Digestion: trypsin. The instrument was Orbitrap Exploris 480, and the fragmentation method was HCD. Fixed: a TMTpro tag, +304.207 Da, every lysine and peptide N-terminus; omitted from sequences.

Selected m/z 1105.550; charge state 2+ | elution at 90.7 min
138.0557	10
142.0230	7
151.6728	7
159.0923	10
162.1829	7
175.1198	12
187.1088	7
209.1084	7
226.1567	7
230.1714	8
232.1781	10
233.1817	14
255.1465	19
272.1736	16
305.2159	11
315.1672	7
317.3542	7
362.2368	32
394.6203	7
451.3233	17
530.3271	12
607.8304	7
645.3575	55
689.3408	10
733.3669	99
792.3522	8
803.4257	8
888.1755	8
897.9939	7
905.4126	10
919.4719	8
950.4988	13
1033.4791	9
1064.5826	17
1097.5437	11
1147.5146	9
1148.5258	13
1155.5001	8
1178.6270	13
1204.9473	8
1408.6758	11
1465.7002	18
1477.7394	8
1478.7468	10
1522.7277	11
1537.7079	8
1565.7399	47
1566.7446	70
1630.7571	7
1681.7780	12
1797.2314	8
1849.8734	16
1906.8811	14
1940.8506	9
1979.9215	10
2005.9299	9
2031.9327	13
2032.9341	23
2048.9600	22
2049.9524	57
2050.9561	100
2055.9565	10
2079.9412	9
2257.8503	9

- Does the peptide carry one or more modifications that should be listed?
  No reportable modification.

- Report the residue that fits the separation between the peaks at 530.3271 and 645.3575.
  Delta = 115.0304; match: aspartate (D) (residue mass 115.0269).

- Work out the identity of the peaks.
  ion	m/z
y(6)	733.3669
y(14) iso1	1566.7446
b(4)	645.3575
y(14)	1565.7399
b(1)	362.2368
y(2)-NH3	255.1465
y(2)	272.1736
y(10) iso1	1148.5258
b(7)	950.4988
b(3)	530.3271
y(1)	175.1198
cleaved tag	305.2159
y(8)	905.4126
b(12) iso1	1478.7468
immonium W	159.0923
y(10)	1147.5146
y(9)	1033.4791
b(6)	803.4257
b(12)	1477.7394

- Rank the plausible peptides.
  GPADTGFLNQGDTWSSPR (99%)

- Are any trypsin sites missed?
  The peptide contains none.